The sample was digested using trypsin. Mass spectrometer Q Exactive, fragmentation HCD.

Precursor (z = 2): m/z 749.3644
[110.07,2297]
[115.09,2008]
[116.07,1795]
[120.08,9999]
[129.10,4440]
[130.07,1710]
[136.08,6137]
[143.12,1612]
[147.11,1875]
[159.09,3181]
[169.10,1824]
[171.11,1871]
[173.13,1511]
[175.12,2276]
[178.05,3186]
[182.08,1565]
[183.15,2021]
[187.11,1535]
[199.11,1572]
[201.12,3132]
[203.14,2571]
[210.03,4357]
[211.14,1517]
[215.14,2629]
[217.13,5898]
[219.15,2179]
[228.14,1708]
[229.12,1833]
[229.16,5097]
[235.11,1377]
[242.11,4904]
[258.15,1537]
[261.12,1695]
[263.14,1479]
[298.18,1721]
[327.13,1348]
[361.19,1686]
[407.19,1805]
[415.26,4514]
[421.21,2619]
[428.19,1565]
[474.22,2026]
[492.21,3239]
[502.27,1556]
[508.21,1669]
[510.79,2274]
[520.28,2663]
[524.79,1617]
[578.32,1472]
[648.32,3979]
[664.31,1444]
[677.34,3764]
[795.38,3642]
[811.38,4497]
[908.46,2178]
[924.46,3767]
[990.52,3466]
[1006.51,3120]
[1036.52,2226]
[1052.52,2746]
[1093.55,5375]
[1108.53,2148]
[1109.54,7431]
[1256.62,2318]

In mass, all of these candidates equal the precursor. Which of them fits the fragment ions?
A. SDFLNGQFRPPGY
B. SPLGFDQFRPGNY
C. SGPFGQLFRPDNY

Option C. Ion types: b and y; matched: 1 for A, 3 for B and 11 for C.

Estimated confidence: almost certain
Annotated peaks: Imm-F 120.08, Imm-Y 136.08, y1 182.08, b3 242.11, int(PDN) 327.13, b5-H2O 428.19, y4 508.21, y5 664.31, y11++ 677.34, y6 811.38, y7 924.46, b9 990.52, y8 1052.52, y9 1109.54, y10 1256.62